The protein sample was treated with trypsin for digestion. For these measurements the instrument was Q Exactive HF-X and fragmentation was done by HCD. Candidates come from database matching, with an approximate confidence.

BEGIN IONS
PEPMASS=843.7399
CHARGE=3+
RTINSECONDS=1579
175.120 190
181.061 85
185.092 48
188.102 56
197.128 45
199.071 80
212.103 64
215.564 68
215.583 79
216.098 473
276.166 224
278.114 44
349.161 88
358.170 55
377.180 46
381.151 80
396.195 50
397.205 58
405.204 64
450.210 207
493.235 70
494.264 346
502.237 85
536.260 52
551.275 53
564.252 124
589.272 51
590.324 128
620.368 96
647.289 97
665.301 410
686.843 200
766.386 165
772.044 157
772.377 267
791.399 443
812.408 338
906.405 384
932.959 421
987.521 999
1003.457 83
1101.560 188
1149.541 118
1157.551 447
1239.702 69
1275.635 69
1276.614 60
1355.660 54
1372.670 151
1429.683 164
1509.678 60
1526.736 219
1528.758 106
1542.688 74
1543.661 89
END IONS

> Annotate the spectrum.
ion	m/z
y1 +R	175.120
y2 +T	276.166
y3 +E	405.204
y5 +GK	590.324
y7 +SN	791.399
y9 +PV	987.521
y9++	494.264
y10 +N	1101.560
y12 +SS	1275.635
y13 +P	1372.670
y13++	686.843
y15 +PG	1526.736
y16++ +P	812.408
y19++ +PSG	932.959
y23+++	772.044
b2 +SQ	216.098
b5 +PNH	564.252
b6 +T	665.301
b9 +PSG	906.405
b10 +P	1003.457
b10++	502.237
b16	1542.688
y13-NH3	1355.660
b2-NH3	199.071
b6-H2O	647.289
a2	188.102
a5	536.260
int PS	185.092
int PV	197.128
int PN	212.103
int PNH	349.161
int VSNG	358.170
int PNHT	450.210
y23+++ M+1	772.377

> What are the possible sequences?
SQPNHTPSGPPGPSSNPVSNGKETR - near certain, 99%